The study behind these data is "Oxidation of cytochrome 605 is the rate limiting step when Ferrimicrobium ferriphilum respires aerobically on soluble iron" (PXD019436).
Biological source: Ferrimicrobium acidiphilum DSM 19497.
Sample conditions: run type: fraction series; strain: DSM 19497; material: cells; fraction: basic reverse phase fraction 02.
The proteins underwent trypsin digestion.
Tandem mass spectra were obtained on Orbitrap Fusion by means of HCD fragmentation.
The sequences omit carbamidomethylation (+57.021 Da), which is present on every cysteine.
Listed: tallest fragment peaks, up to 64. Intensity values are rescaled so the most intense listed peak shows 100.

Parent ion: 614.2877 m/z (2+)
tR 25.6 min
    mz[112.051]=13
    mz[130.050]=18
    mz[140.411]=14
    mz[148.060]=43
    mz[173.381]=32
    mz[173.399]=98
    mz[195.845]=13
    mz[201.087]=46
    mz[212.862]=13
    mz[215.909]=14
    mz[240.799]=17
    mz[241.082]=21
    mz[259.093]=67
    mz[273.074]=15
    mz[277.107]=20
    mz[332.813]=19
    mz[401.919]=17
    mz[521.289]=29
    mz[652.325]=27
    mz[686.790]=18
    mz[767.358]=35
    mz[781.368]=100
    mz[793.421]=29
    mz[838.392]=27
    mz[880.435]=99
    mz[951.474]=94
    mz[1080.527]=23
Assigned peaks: 148.060 -> y1 +E; 277.107 -> y2 +E; 521.289 -> b5; 652.325 -> b6 +M; 781.368 -> b7 +E; 880.435 -> b8 +V; 951.474 -> b9 +A; 1080.527 -> b10 +E; 130.050 -> y1-H2O; 259.093 -> y2-H2O; 201.087 -> int. AE
Candidates, best first:
1) IAAHQMEVAEE (prob. 0.99)
Molecular formula: C51H82N14O19S | Mass error: +0.6 ppm | Bonds covered: 6 of 10 | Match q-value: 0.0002 | From protein: Carbon monoxide dehydrogenase large chain (cutL1, A0A0D8FW69) | Location: 576-586 | Organism: Ferrimicrobium acidiphilum